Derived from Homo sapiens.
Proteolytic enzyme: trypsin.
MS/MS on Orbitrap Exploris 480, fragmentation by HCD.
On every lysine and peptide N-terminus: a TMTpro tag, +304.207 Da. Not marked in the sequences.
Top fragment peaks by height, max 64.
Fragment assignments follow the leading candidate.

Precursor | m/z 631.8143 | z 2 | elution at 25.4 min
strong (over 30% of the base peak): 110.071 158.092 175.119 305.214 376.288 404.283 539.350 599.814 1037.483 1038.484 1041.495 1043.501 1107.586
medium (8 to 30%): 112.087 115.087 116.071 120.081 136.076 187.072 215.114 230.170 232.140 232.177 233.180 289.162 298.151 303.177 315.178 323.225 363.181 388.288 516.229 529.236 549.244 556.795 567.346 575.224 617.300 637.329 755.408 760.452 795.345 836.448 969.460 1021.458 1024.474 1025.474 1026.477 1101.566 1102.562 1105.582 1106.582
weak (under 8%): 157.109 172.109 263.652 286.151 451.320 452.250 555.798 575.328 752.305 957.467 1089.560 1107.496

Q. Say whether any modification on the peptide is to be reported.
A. Yes, modified as follows: oxidation on M3.

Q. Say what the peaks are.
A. [(112.087, "Imm-R-NH3"), (136.076, "Imm-Y"), (157.109, "y1-H2O"), (158.092, "y1-NH3"), (175.119, "y1"), (215.114, "y2-NH3"), (232.140, "y2"), (305.214, "cleaved tag"), (363.181, "y3"), (376.288, "a1"), (404.283, "b1"), (539.350, "a2"), (549.244, "y5"), (567.346, "b2"), (599.814, "p-CH4SO^2"), (795.345, "y7-CH4SO"), (836.448, "b5-CH4SO")]

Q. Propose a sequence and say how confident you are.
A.
* VYM(ox)GEMGR [95%]

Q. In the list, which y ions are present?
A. y1, y2, y3 and y5.

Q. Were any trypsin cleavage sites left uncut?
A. No missed sites.

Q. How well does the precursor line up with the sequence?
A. theoretical_mz=631.8133; error=+1.6 ppm.